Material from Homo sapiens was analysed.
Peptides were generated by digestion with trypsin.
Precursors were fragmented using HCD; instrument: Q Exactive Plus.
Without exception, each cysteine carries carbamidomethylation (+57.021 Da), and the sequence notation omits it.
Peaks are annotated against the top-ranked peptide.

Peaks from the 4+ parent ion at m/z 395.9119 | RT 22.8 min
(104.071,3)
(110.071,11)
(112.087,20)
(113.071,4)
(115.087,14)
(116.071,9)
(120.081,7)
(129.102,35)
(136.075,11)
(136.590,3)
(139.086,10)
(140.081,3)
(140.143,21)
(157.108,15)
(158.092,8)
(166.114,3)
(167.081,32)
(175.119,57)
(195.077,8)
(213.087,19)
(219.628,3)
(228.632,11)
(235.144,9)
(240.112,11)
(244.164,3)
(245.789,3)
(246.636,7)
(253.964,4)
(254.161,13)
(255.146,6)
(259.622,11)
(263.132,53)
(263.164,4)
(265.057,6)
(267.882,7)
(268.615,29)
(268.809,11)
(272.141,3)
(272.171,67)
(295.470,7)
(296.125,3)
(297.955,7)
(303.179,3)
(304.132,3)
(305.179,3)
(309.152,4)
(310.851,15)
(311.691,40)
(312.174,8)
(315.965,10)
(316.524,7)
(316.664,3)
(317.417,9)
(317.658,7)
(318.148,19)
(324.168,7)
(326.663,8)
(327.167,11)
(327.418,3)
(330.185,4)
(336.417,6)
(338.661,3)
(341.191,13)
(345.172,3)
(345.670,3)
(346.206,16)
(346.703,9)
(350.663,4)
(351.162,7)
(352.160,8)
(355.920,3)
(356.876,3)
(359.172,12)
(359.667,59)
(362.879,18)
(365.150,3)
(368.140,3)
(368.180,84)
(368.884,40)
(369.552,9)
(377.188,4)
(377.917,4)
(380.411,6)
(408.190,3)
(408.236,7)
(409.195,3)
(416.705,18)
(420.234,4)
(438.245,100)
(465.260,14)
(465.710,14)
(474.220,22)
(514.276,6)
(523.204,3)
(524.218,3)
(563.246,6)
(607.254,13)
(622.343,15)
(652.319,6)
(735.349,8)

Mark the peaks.
| m/z | ion |
|---|---|
| 175.119 | y1 |
| 272.171 | y2 |
| 136.590 | y2^2+ |
| 268.615 | y4^2+ |
| 652.319 | b5 |
| 326.663 | b5^2+ |
| 523.204 | b8^2+ |
| 157.108 | y1-H2O |
| 158.092 | y1-NH3 |
| 254.161 | y2-H2O |
| 255.146 | y2-NH3 |
| 341.191 | y3-H3PO4 |
| 438.245 | y4-H3PO4 |
| 219.628 | y4-H3PO4^2+ |
| 317.658 | b5-H2O^2+ |
| 318.148 | b5-NH3^2+ |
| 735.349 | b6-H3PO4 |
| 368.180 | b6-H3PO4^2+ |
| 416.705 | b7-H3PO4^2+ |
| 474.220 | b8-H3PO4^2+ |
| 409.195 | int. DRH |
| 524.218 | int. DRHD |
| 110.071 | Imm-H |
| 112.087 | Imm-R-NH3 |

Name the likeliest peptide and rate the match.
  KDRHDT(ph)PDPS(ph)PR (prob. 99%)